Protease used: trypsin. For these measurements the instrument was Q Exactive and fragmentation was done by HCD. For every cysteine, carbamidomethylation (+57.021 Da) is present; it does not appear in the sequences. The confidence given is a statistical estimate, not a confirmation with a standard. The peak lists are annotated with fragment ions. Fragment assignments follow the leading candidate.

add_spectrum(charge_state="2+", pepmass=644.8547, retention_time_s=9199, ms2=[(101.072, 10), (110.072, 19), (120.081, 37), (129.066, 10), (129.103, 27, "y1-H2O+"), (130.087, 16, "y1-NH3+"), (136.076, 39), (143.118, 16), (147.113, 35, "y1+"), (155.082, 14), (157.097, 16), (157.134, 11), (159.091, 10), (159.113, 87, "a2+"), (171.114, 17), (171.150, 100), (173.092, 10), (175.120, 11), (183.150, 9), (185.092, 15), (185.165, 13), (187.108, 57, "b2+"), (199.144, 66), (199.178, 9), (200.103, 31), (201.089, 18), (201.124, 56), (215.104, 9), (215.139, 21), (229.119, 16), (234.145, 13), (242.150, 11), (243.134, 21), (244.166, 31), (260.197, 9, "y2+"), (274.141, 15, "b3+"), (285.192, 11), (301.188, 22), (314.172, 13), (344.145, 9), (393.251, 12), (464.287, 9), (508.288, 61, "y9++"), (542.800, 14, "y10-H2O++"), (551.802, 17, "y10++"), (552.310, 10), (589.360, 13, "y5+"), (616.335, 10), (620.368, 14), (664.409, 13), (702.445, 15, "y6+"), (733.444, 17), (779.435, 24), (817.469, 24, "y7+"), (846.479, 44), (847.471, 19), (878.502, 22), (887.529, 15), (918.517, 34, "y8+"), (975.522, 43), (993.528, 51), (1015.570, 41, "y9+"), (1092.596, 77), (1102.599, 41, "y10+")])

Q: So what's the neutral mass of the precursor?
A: Applying (m/z − 1.00728) × 2 yields 1287.695 Da.

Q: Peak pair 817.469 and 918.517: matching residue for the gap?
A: For a gap of 101.048, the match is threonine (T), with residue mass 101.048.

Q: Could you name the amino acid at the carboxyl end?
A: Lysine, i.e. K.

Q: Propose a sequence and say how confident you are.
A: SVSPTDLSELLK
Conf.: almost certain

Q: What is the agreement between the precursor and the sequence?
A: The computed m/z is 644.8534; the error is therefore +2.1 ppm.

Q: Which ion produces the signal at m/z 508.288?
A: m/z 508.288 is identified as y9++, representing the last 9 residues (PTDLSELLK), charge 2+.

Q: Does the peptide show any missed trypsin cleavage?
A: No.

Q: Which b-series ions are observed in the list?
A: b2 and b3.